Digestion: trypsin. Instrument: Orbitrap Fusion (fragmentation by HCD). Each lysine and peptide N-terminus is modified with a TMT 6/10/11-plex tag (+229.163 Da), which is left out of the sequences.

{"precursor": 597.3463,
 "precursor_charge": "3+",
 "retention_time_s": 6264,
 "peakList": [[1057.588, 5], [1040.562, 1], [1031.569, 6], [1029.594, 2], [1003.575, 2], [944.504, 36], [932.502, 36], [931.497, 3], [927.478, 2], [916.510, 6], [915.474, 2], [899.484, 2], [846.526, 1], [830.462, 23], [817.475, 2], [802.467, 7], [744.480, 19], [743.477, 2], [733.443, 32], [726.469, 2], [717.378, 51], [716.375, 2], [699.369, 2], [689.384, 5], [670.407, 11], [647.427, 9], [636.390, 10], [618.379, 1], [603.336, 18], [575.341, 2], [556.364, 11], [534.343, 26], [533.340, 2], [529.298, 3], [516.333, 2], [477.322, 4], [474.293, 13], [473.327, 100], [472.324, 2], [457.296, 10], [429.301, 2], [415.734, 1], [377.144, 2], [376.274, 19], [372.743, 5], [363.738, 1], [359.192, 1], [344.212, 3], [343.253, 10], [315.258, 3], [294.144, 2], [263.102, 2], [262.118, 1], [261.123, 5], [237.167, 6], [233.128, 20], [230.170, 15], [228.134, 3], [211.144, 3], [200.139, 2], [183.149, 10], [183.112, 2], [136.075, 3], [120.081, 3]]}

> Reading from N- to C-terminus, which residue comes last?
Lysine, written K.

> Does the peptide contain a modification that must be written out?
No, there is none to report.

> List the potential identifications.
IMENLNLPYPK
Est. probability: 99%

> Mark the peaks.
136.075 imm Y | 183.149 internal-LP-CO | 200.139 internal-NL-CO | 211.144 internal-LP | 228.134 internal-NL | 230.170 intact tag | 233.128 internal-PY-CO | 237.167 y2²⁺ | 261.123 internal-PY | 315.258 a1 | 343.253 b1 | 376.274 y1 | 473.327 y2 | 474.293 b2 | 575.341 a3 | 603.336 b3 | 618.379 y3-H2O | 636.390 y3 | 689.384 a4 | 699.369 b4-H2O | 717.378 b4 | 733.443 y4 | 802.467 a5 | 830.462 b5 | 846.526 y5 | 916.510 a6 | 927.478 b6-NH3 | 944.504 b6 | 1029.594 a7 | 1040.562 b7-NH3 | 1057.588 b7

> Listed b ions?
b1, b2, b3, b4, b5, b6 and b7.

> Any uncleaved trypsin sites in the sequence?
Zero.

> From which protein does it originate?
Persulfide dioxygenase ETHE1, mitochondrial (CG30022;CG30023, Q86PD3), residues 249 to 259.

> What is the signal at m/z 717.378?
The m/z 717.378 peak is b4, meaning the first 4 residues (IMEN), charge 1+.